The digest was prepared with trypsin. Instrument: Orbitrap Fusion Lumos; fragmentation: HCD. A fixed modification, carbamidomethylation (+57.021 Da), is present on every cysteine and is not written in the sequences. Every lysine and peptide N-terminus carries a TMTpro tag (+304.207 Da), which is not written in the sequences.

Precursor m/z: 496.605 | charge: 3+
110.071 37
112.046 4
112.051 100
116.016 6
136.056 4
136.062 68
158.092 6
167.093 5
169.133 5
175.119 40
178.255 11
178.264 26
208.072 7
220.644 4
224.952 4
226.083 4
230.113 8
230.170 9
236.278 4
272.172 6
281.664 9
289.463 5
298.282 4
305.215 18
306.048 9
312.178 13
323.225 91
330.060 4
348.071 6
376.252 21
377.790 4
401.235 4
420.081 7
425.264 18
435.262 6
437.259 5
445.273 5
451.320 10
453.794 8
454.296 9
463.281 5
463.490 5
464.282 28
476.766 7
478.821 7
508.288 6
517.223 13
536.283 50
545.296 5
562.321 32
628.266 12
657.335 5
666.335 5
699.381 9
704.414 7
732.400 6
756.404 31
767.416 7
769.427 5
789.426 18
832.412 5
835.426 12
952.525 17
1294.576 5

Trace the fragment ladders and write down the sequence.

Precursor: m/z 496.605; charge: 3+; neutral mass: 1486.793 Da.

y ions, from the C-terminus, starting at water plus a proton (19.018):
y1 175.119: +156.101 = R
y2 312.178: +137.059 = H
y3 425.264: +113.086 = L/I
y4 562.321: +137.057 = H
y5 699.381: +137.060 = H
y6 756.404: +57.023 = G
y8 952.525: +196.121 = maybe P + V; order not shown
From the final y ion to the full peptide (MH+): 535.28 = maybe A + C(+57.02), after taking off the terminal +304.21; order not shown

In the b series, reading runs from the N-terminus and begins at a proton (1.007):
b1 376.252: +375.245 = A with the terminal +304.21
b2 536.283: +160.031 = C(+57.02)
b4 732.400: +196.117 = maybe P + V; order not shown
b5 789.426: +57.026 = G

Result: AC(196.117 Da)GHHLHR, incomplete where a mass is shown. L = Leu or Ile.

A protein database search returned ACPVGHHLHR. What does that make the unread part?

Gap 196.117 -> PV (196.121)
Peptide mass: 1486.790 Da (calculated).

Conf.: 99%
Ions assigned:
175.119  y_1
312.178  y_2
425.264  y_3
562.321  y_4
281.664  y_4++
699.381  y_5
756.404  y_6
952.525  y_8
476.766  y_8++
376.252  b_1
536.283  b_2
732.400  b_4
789.426  b_5
158.092  y_1-NH3
545.296  y_4-NH3
508.288  a_2
110.071  Imm-H
305.215  intact tag